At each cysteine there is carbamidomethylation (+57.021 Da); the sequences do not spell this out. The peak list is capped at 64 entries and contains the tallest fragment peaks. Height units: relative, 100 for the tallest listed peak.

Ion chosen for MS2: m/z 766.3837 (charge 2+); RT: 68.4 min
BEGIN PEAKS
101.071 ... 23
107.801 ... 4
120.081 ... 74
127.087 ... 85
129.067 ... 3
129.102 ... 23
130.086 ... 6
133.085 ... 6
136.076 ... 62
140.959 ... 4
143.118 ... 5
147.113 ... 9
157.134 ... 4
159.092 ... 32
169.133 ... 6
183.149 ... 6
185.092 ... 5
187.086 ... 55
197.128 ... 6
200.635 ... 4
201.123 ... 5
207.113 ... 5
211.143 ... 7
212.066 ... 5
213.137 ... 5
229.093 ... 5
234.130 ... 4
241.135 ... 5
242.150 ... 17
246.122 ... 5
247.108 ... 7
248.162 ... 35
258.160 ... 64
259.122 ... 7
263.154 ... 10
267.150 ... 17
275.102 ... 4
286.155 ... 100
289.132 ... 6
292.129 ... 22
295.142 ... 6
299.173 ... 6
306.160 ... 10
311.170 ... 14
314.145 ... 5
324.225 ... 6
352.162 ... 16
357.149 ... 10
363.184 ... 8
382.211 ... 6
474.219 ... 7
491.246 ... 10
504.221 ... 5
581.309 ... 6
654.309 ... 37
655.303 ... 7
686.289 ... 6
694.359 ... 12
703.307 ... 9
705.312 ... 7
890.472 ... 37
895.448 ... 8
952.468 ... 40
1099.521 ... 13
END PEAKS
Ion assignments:
ion	m/z
b2	286.155
imm(F)	120.081
a2	258.160
imm(Y)	136.076
y8	952.468
y5	654.309
y2	248.162
imm(W)	159.092
y1-H2O	129.102
imm(Q)	101.071
internal QY	292.129
internal LQ	242.150
internal FF-CO	267.150
internal FFG	352.162
y4	491.246
y1	147.113
y7	895.448
y3	363.184
y4-NH3	474.219
internal GLQ	299.173
internal FF	295.142
y1-NH3	130.086
Ranking:
#1 VWFFGLQYQDTK (confidence 0.99)
Modified residues: none
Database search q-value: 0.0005
Source protein: Moesin (Msn, P26041)
Peptide ends: one end was not made by the enzyme
Order not fixed by the main ion series: V1-W2, L6-Q7

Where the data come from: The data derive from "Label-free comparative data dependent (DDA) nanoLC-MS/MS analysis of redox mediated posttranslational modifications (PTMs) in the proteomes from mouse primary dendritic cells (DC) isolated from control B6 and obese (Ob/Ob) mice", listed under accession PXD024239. Sample species: Mus musculus. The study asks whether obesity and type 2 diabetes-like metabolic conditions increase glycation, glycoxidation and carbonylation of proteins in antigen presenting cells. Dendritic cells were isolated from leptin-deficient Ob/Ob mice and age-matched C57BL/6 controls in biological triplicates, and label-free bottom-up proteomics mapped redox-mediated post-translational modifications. Protein digestion was performed with trypsin. Mass spectrometer used: Q Exactive HF.